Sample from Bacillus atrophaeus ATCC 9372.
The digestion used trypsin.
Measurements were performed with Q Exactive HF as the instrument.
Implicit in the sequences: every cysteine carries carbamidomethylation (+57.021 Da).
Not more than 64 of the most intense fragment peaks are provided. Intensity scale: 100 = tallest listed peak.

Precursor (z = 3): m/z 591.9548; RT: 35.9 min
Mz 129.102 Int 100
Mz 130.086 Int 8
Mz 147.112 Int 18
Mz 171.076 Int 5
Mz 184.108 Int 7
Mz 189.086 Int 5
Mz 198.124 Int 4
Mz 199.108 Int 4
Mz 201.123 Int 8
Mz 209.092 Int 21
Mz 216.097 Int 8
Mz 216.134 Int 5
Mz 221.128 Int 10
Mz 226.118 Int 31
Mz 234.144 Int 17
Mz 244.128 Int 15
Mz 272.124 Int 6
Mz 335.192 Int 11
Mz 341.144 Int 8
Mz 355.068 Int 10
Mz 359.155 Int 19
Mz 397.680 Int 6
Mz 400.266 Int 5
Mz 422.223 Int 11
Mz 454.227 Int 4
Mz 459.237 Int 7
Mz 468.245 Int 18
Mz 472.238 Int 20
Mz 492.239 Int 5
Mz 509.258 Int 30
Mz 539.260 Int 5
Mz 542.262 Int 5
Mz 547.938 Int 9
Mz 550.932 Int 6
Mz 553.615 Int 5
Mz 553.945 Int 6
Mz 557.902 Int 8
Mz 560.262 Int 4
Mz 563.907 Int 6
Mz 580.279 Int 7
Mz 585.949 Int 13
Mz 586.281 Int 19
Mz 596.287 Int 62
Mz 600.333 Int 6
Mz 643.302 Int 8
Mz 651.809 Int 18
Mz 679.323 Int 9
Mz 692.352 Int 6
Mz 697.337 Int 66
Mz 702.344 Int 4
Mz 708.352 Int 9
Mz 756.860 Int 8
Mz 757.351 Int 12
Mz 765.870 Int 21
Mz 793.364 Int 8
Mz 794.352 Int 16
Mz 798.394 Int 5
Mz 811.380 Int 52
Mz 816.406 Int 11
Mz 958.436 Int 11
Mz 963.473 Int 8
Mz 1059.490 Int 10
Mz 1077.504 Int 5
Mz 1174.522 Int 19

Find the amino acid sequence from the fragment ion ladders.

Precursor m/z = 591.9548, charge = 3+, neutral mass = 1772.843 Da.

With water plus a proton (19.018) as the starting point, the y ladder from the C-terminus reads:
y1 147.112: +128.094 = K
y2 234.144: +87.032 = S
y3 335.192: +101.048 = T
y4 422.223: +87.031 = S
y5 509.258: +87.035 = S
y6 596.287: +87.029 = S
y7 697.337: +101.050 = T
y8 811.380: +114.043 = N
y9 958.436: +147.056 = F
y10 1059.490: +101.054 = T
y11 1174.522: +115.032 = D
From the end of the y ladder to the whole peptide (MH+): 599.33 = a gap of unknown composition

b fragments, read from the N-terminus, starting with one proton (1.007):
b2 244.128: +243.121 = a gap consistent with D + K, or G + W, or R + S
b3 359.155: +115.027 = D
b4 472.238: +113.083 = L/I
b5 600.333: +128.095 = K
b7 816.406: +216.073 = a gap consistent with D + T, or E + S
b8 963.473: +147.067 = F

Partial sequence: [243.121 Da]DLKDTFNTSSSTSK. L stands for leucine or isoleucine, which have the same mass.

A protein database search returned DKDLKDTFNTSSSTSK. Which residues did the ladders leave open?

The gap of 243.121 is DK, calculated 243.122.
The whole peptide comes to 1772.843 Da, against 1772.843 measured.

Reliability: near certain, 99%
Annotated peaks: 147.112 [y1] | 234.144 [y2] | 335.192 [y3] | 422.223 [y4] | 509.258 [y5] | 596.287 [y6] | 697.337 [y7] | 811.380 [y8] | 958.436 [y9] | 1059.490 [y10] | 1174.522 [y11] | 651.809 [y12++] | 708.352 [y13++] | 765.870 [y14++] | 553.615 [y15+++] | 244.128 [b2] | 359.155 [b3] | 472.238 [b4] | 600.333 [b5] | 816.406 [b7] | 963.473 [b8] | 539.260 [b9++] | 129.102 [y1-H2O] | 130.086 [y1-NH3] | 679.323 [y7-H2O] | 793.364 [y8-H2O] | 794.352 [y8-NH3] | 397.680 [y8-NH3++] | 643.302 [y12-NH3++] | 756.860 [y14-H2O++] | 757.351 [y14-NH3++] | 226.118 [b2-H2O] | 341.144 [b3-H2O] | 171.076 [b3-H2O++] | 454.227 [b4-H2O] | 798.394 [b7-H2O] | 216.134 [a2] | 585.949 [prec-H2O+++] | 586.281 [prec-NH3+++] | 189.086 [int(TS)] | 216.097 [int(NT)] | 492.239 [int(KDTF)] | 553.945 [y15+++ isotope]